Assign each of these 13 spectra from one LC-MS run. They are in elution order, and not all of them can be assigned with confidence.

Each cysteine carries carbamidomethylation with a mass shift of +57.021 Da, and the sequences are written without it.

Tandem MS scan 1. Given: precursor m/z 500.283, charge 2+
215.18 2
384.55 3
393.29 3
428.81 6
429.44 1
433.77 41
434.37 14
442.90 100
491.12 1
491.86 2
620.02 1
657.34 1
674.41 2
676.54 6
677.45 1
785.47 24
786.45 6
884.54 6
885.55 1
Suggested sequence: RIEGSNKVP [80%]
Matched peaks: 215.18 y2, 393.29 b7^2+, 433.77 b8-H2O^2+, 442.90 b8^2+, 657.34 b6, 785.47 b7, 786.45 b7 13C, 884.54 b8, 885.55 b8 13C

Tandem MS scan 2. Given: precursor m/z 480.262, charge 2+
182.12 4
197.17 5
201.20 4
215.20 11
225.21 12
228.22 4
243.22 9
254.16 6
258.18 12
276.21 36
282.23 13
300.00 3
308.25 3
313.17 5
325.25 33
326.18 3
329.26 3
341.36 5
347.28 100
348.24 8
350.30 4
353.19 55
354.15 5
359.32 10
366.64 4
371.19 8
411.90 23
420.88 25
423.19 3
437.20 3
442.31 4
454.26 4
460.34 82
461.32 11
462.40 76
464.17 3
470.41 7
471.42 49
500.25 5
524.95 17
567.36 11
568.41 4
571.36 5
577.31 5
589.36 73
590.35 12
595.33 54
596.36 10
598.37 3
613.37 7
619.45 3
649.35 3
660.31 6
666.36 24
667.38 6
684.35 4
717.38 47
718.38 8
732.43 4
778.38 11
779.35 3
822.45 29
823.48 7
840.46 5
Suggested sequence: ELGAEIART [99%]
Matched peaks: 215.20 a2, 225.21 b2-H2O, 243.22 b2, 258.18 y2-H2O, 276.21 y2, 282.23 b3-H2O, 329.26 y3-H2O, 347.28 y3, 353.19 b4-H2O, 354.15 b4-H2O 13C, 359.32 y7^2+, 371.19 b4, 420.88 b8^2+, 442.31 y4-H2O, 460.34 y4, 461.32 y4 13C, 471.42 precursor-H2O^2+, 500.25 b5, 571.36 y5-H2O, 589.36 y5, 590.35 y5 13C, 595.33 b6-H2O, 596.36 b6-H2O 13C, 613.37 b6, 660.31 y6, 666.36 b7-H2O, 667.38 b7-H2O 13C, 684.35 b7, 717.38 y7, 718.38 y7 13C, 822.45 b8-H2O, 840.46 b8

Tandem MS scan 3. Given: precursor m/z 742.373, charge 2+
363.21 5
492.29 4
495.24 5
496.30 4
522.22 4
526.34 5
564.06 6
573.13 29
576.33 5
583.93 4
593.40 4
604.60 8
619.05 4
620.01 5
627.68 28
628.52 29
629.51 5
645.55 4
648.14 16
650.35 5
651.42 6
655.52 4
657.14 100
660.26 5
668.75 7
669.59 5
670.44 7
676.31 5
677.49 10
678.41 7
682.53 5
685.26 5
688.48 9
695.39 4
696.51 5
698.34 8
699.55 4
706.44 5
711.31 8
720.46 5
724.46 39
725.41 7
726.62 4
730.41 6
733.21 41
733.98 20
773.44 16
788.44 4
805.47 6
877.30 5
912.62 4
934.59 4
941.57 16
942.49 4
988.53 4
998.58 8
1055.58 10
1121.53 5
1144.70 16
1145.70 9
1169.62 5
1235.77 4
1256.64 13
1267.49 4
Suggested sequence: NISNGGPAPEAITDK [99%]
Matched peaks: 363.21 y3, 526.34 b6-NH3, 676.31 y6, 711.31 b8, 733.21 precursor-H2O^2+, 773.44 y7, 941.57 y9, 942.49 y9 13C, 998.58 y10, 1055.58 y11, 1121.53 b12, 1169.62 y12, 1256.64 y13

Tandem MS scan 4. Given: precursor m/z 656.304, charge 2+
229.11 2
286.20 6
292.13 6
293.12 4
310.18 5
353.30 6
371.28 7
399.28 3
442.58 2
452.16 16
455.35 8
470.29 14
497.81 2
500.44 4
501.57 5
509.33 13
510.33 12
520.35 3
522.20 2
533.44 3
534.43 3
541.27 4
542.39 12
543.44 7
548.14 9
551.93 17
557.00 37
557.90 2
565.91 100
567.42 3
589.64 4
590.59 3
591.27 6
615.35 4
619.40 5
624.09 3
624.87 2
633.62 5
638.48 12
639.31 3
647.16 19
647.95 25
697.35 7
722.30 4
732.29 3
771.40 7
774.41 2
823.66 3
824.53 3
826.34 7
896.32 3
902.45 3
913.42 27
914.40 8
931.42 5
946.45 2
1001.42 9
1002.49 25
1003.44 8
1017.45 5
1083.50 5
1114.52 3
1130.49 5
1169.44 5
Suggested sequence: LDGLSERCAQY [99%]
Matched peaks: 229.11 b2, 286.20 b3, 292.13 y2-H2O, 310.18 y2, 371.28 a4, 399.28 b4, 541.27 y4, 542.39 y9^2+, 557.00 b10-H2O^2+, 565.91 b10^2+, 615.35 b6, 647.16 precursor-H2O^2+, 697.35 y5, 771.40 b7, 826.34 y6, 896.32 y7-NH3, 913.42 y7, 931.42 b8, 1002.49 b9, 1003.44 b9 13C, 1083.50 y9, 1130.49 b10

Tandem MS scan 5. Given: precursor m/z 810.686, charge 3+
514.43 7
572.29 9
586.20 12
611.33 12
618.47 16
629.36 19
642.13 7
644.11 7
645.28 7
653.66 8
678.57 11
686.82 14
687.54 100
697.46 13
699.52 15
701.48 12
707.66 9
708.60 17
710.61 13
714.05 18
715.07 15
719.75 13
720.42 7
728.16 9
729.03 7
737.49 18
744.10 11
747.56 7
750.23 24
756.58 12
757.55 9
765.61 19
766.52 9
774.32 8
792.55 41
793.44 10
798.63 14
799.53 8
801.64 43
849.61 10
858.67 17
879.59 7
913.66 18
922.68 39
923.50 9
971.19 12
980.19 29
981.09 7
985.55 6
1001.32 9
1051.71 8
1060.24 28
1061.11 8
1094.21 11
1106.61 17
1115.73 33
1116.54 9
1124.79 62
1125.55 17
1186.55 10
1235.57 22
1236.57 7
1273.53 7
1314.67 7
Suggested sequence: EIKEGDCPVQSGKTWQDCEY selected as M+1 [99%]
Matched peaks: 586.20 y4, 701.48 y11^2+, 714.05 y5, 756.58 b14-H2O^2+, 765.61 b14^2+, 849.61 b15-H2O^2+, 858.67 b15^2+, 879.59 y14^2+, 913.66 b16-H2O^2+, 922.68 b16^2+, 980.19 b17^2+, 1001.32 y7, 1060.24 b18^2+, 1094.21 y18^2+, 1115.73 b19-H2O^2+, 1124.79 b19^2+, 1186.55 y9, 1273.53 y10

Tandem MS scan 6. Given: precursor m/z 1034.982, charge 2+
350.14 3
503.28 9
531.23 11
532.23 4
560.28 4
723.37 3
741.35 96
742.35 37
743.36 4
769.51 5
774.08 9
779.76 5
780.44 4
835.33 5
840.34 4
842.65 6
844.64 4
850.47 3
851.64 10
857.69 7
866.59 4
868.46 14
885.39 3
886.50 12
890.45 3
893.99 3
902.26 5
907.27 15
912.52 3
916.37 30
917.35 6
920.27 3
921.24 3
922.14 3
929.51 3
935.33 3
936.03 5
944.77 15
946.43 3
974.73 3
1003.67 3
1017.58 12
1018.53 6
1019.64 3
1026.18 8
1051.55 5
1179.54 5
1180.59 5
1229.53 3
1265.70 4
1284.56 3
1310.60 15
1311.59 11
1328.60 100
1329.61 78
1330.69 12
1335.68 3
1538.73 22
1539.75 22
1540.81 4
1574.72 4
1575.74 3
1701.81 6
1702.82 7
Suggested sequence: IVM[Oxidation]DSGDGVTHTVPIYEGY [90%]
Matched peaks: 350.14 y3-H2O, 531.23 y4, 532.23 y4 13C, 723.37 y6-H2O, 741.35 y6, 742.35 y6 13C, 840.34 y7, 851.64 b16^2+, 890.45 b9, 944.77 b18^2+, 1026.18 precursor-H2O^2+, 1179.54 y10, 1229.53 b12, 1310.60 b13-H2O, 1311.59 b13-H2O 13C, 1328.60 b13, 1329.61 b13 13C, 1335.68 y12, 1538.73 b15, 1539.75 b15 13C, 1701.81 b16, 1702.82 b16 13C

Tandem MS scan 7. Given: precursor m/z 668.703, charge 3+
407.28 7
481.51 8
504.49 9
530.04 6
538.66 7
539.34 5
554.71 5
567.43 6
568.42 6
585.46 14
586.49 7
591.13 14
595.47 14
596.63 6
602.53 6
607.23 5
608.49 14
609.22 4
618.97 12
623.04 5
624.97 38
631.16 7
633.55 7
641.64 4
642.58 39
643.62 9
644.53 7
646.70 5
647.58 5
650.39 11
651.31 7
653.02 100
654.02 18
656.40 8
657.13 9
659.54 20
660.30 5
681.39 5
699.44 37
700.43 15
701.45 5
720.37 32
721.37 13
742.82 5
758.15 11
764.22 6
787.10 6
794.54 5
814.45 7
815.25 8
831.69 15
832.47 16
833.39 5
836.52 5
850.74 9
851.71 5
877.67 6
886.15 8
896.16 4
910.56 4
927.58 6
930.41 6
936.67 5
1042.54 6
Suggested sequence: HDRVPDLKDLDPIGKATL selected as M+1 [99%]
Matched peaks: 481.51 b8^2+, 591.13 b16^3+, 595.47 b10^2+, 602.53 y6, 624.97 b17^3+, 642.58 y12^2+, 653.02 b11^2+, 681.39 y7-H2O, 699.44 y7, 700.43 y7 13C, 720.37 b6, 721.37 b6 13C, 758.15 b13^2+, 814.45 y8, 850.74 b15^2+, 886.15 b16^2+, 927.58 y9, 936.67 b17^2+, 1042.54 y10

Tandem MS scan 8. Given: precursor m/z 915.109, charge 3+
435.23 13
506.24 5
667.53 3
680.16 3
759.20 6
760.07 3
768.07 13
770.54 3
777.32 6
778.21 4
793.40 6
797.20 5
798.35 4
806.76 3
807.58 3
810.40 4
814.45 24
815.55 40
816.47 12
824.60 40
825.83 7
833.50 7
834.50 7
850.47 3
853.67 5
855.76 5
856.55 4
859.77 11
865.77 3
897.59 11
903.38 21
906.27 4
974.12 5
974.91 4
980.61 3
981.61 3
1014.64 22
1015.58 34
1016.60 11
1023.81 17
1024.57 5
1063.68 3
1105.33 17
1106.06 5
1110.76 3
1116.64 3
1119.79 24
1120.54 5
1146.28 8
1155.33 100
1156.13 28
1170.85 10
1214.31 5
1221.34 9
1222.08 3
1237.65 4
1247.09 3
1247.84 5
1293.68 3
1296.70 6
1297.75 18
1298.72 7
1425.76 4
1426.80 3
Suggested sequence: SGGTTMYPGIADRM[Oxidation]QKEITALAPSTM [80%]
Matched peaks: 435.23 y4, 506.24 y5, 777.32 b8-H2O, 814.45 y22^3+, 1014.64 y19-H2O^2+, 1023.81 y19^2+, 1105.33 y20^2+, 1119.79 b21^2+, 1146.28 b22-H2O^2+, 1155.33 b22^2+, 1170.85 y21^2+, 1221.34 y22^2+, 1247.09 b24^2+, 1297.75 b25^2+

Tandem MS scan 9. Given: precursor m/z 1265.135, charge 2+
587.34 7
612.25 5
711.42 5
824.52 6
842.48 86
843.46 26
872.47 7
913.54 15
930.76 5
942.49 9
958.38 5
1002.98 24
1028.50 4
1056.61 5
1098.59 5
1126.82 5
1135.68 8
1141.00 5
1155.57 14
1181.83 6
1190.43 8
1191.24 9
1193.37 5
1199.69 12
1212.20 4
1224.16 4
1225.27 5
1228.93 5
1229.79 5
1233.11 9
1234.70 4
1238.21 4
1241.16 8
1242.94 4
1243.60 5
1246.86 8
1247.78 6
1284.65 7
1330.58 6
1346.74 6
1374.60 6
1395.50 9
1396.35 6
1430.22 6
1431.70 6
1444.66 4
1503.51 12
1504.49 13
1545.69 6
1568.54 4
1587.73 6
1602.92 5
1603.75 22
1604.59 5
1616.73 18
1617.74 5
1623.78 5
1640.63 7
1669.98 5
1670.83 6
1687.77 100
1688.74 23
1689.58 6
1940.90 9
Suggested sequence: LRNVSTGDVNVEM[Oxidation]NAAPGVDLTQL [99%]
Matched peaks: 711.42 b7-NH3, 824.52 y8-H2O, 842.48 y8, 843.46 b8, 913.54 y9, 942.49 b9, 1028.50 a10, 1056.61 b10, 1098.59 y11, 1155.57 b11, 1199.69 b23^2+ or y23-H2O^2+, 1284.65 b12, 1374.60 y13, 1431.70 b13, 1545.69 b14, 1587.73 y15, 1616.73 b15, 1617.74 b15 13C, 1670.83 b16-NH3, 1687.77 b16, 1688.74 b16 13C, 1940.90 b19

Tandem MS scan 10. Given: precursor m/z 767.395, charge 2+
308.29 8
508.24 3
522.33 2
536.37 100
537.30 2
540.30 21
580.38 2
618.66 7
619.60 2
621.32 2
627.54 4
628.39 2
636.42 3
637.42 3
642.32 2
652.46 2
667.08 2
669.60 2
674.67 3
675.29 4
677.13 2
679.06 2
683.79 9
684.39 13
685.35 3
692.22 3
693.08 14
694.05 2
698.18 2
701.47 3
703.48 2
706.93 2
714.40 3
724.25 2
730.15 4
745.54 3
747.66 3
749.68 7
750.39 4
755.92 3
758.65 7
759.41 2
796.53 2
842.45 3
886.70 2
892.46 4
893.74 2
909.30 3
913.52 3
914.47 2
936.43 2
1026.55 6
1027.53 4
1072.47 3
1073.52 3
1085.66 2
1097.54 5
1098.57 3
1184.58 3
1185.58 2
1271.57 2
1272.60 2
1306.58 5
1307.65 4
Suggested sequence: KVPSTEAEALASSLM [99%]
Matched peaks: 308.29 b3-NH3, 508.24 y5, 540.30 b11-H2O^2+, 621.32 y6, 642.32 b6, 683.79 b14-H2O^2+, 693.08 b14^2+, 842.45 b8, 892.46 y9, 913.52 b9, 914.47 b9 13C, 1026.55 b10, 1027.53 b10 13C, 1097.54 b11, 1098.57 b11 13C, 1184.58 b12, 1185.58 b12 13C, 1306.58 y13, 1307.65 y13 13C

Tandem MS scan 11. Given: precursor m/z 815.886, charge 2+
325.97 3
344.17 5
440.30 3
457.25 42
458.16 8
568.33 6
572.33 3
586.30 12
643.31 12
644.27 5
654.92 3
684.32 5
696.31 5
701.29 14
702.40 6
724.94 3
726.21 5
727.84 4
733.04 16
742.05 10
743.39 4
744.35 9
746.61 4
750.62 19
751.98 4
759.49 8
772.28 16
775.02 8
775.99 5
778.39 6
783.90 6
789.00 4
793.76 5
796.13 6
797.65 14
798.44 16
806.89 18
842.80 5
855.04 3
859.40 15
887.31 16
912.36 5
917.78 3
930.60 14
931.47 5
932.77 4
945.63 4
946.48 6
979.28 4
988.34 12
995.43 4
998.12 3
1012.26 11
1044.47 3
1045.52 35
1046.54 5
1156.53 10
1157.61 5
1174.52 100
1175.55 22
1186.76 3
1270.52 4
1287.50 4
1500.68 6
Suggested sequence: no reliable match

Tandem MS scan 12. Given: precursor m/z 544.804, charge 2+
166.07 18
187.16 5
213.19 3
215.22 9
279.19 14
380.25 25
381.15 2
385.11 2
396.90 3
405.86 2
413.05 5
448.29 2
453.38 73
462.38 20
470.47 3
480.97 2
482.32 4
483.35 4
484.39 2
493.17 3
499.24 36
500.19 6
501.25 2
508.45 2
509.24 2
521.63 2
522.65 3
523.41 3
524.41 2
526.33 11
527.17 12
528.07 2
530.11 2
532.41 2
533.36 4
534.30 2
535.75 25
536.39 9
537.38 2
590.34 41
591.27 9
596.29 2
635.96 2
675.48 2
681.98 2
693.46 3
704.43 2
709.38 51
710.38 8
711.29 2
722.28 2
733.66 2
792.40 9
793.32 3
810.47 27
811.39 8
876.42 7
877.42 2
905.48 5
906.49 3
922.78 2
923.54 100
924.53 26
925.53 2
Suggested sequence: VIN[Deamidated]GNPITIF [98%]
Matched peaks: 166.07 y1, 213.19 b2, 279.19 y2, 380.25 y3, 381.15 y3 13C, 482.32 b5-NH3, 493.17 y4, 499.24 b5, 500.19 b5 13C, 535.75 precursor-H2O^2+, 590.34 y5, 591.27 y5 13C, 596.29 b6, 709.38 b7, 710.38 b7 13C, 792.40 b8-H2O, 810.47 b8, 811.39 b8 13C, 876.42 y8, 877.42 y8 13C, 905.48 b9-H2O, 923.54 b9, 924.53 b9 13C

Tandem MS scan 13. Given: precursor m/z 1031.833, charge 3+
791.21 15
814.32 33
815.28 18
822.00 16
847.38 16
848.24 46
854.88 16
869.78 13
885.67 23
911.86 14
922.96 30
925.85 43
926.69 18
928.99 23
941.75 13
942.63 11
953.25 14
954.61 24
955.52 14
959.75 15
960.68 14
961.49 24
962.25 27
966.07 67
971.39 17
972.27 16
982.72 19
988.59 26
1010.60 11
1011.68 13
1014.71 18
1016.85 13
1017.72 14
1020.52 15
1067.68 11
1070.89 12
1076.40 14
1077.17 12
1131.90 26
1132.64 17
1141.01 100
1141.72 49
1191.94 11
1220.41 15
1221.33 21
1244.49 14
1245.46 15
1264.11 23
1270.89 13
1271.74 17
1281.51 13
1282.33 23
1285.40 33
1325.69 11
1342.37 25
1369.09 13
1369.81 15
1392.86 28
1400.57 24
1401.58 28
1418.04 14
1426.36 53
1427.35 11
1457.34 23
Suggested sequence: IQAQISALEEQLQQIRAETECQNTEY [85%]
Matched peaks: 791.21 b14^2+, 814.32 y6, 815.28 y6 13C, 847.38 b15^2+, 885.67 y14^2+, 925.85 b16^2+, 954.61 b9, 955.52 b9 13C, 1076.40 b19^2+, 1141.01 b20^2+, 1244.49 y10, 1270.89 y21^2+, 1400.57 y11, 1426.36 y24^2+

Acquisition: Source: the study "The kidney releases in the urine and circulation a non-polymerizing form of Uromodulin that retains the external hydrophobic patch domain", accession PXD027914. Sample organism: Homo sapiens. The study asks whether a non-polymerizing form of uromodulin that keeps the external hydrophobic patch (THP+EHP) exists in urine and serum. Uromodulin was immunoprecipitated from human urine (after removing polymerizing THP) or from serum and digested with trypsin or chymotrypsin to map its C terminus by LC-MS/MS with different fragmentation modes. The sample: method: Orbitrap Fusion Lumos, chymotrypsin digest, CID. The proteins were cleaved with chymotrypsin. Fragmentation was carried out by CID. Fragments were measured at unit resolution, so match them within 0.5 m/z.